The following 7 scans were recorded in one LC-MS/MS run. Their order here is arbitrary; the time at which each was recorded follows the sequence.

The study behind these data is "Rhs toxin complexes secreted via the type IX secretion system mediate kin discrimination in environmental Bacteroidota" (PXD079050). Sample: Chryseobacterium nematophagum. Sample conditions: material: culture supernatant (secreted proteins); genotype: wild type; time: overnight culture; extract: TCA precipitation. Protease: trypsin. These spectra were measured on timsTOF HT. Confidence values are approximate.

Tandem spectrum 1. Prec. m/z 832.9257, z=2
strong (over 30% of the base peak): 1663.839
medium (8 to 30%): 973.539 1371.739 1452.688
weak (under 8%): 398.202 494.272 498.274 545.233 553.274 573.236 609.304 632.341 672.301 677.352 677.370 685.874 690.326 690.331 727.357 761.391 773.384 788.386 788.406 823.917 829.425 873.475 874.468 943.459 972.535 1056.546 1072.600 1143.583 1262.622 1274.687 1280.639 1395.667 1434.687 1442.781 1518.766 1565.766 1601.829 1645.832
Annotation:
y5: 553.274
y7 +YL: 829.425
y8 +N: 943.459
y9 +I: 1056.546
y10 +S: 1143.583
y11 +H: 1280.639
y12 +N(+0.98): 1395.667
y13 +G: 1452.688
y14 +I: 1565.766
b6: 609.304
y11-H2O: 1262.622
y13-H2O: 1434.687
p-H2O(2+): 823.917
Possible peptides: {"VIGN(+0.98)HSINYLGGYTR": "99%"}
tR = 33.9 min

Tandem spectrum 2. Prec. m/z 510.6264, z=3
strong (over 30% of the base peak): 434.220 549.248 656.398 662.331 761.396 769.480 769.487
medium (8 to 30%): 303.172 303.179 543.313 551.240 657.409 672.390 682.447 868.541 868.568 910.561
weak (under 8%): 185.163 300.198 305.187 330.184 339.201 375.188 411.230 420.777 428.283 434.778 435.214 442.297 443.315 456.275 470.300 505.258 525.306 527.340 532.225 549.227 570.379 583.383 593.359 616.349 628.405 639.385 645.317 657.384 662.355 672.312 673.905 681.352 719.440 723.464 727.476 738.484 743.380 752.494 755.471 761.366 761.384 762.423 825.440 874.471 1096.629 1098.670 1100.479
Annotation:
y3 +AGR: 303.179
y4 +M: 434.220
y5 +D: 549.248
y6 +L: 662.331
y7 +V: 761.396
y8 +I: 874.471
y12(2+): 672.390
b4: 428.283
b5 +N(+0.98): 543.313
b6 +I: 656.398
b7 +I: 769.480
b8 +V: 868.541
b8(2+): 434.778
y5-NH3: 532.225
y7-H2O: 743.380
b5-H2O: 525.306
a6: 628.405
int. IKN(+0.98)I: 470.300
Possible peptides: {"SVIKN(+0.98)IIVLDMAGR": "99%"}
tR = 47.8 min

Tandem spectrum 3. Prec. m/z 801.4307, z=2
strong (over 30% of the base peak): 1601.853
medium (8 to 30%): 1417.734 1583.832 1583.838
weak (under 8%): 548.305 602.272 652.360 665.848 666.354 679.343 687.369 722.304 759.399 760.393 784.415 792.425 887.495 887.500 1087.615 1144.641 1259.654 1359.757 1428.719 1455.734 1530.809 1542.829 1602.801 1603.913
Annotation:
y5: 548.305
y7 +PN: 759.399
y8 +K: 887.495
y10 +SL: 1087.615
y11 +G: 1144.641
y12 +D: 1259.654
y13(2+) +A: 665.848
y14 +S: 1417.734
y15 +L: 1530.809
b7: 602.272
b15: 1455.734
p-H2O(2+): 792.425
p: 1601.853
y13(2+)+i: 666.354
Possible peptides: {"ALSADGSLKPNQTTAK": "99%"}
tR = 31.3 min

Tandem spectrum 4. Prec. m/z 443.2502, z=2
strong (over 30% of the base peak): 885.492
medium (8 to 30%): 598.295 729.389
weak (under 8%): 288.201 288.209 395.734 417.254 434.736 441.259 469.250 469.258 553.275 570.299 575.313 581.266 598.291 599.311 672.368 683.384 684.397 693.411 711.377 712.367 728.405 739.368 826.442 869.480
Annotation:
y2 +LR: 288.201
y5 +SAQ(+0.98): 575.313
y6 +P: 672.368
y7 +G: 729.389
b5: 469.250
b6 +Q(+0.98): 598.295
b7 +L: 711.377
y7-NH3: 712.367
b6-NH3: 581.266
a5: 441.259
a6: 570.299
a7: 683.384
p-NH3(2+): 434.736
p: 885.492
Possible peptides: {"RGPSAQ(+0.98)LR": "99%"}
tR = 17.7 min

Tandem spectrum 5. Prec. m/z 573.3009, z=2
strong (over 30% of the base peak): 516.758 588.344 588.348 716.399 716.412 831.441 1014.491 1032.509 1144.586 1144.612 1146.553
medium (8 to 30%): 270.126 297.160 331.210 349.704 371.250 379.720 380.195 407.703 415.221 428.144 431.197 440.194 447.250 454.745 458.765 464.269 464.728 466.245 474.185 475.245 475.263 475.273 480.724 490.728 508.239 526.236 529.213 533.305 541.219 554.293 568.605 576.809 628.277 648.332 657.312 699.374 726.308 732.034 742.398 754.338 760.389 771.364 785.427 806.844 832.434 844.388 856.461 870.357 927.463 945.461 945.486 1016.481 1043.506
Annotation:
y4: 475.263
y5 +I: 588.348
y6 +Q: 716.399
y7 +N(+0.98): 831.441
y8 +N: 945.486
y9 +S: 1032.509
y9(2+): 516.758
y6-NH3: 699.374
y6-H2O(2+): 349.704
y7-NH3(2+): 407.703
y8-H2O: 927.463
y8-NH3(2+): 464.728
y9-H2O: 1014.491
y9-NH3(2+): 508.239
b3-H2O: 297.160
Possible peptides: {"ISNN(+0.98)QINVSR": "95%"}
tR = 22.3 min

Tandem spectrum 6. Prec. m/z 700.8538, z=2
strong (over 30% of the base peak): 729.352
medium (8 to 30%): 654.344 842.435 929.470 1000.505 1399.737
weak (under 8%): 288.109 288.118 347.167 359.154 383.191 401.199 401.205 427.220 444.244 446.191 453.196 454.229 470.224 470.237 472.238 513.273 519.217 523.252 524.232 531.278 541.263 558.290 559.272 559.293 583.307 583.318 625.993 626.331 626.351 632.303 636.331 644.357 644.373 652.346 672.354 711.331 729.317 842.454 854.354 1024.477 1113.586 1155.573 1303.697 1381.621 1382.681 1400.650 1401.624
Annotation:
y3 +N(+0.98)GR: 347.167
y5 +GD: 519.217
y6 +I: 632.303
y7 +P: 729.352
y8 +I: 842.435
y9 +S: 929.470
y10 +A: 1000.505
y11 +L: 1113.586
b3 +TGQ(+0.98): 288.118
b4 +L: 401.205
b5 +A: 472.238
b6 +S: 559.272
b7 +I: 672.354
y7-H2O: 711.331
b4-H2O: 383.191
b5-H2O: 454.229
b6-H2O: 541.263
b7-H2O: 654.344
a5: 444.244
a6: 531.278
a7: 644.357
Possible peptides: {"TGQ(+0.98)LASIPIGDN(+0.98)GR": "95%"}
tR = 37.1 min

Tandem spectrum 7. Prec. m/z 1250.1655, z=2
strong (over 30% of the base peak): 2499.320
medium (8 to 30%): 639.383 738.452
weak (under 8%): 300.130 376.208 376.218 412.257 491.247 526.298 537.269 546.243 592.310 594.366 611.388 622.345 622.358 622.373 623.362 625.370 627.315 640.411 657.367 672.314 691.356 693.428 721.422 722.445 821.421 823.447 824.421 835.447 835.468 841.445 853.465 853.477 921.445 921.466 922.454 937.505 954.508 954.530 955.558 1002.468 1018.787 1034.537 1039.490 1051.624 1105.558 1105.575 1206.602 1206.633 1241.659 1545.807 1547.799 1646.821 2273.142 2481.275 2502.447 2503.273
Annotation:
y4: 376.218
y5 +N(+0.98): 491.247
y7 +TV: 691.356
y9 +TQ(+0.98): 921.445
y10 +I: 1034.537
y11 +A: 1105.575
y12 +T: 1206.633
y15 +PLE: 1545.807
y16 +T: 1646.821
y22: 2273.142
b4: 412.257
b5 +N: 526.298
b6 +I: 639.383
b7 +V: 738.452
b8 +D: 853.477
b9 +T: 954.530
y18-NH3(2+): 922.454
b6-NH3: 622.358
b7-NH3: 721.422
b8-H2O: 835.468
b9-NH3: 937.505
a6: 611.388
p-NH3(2+): 1241.659
p: 2499.320
int. NAN: 300.130
Possible peptides: {"LINANIVDTPLETAITQ(+0.98)TVN(+0.98)GTAK": "95%"}
tR = 61.6 min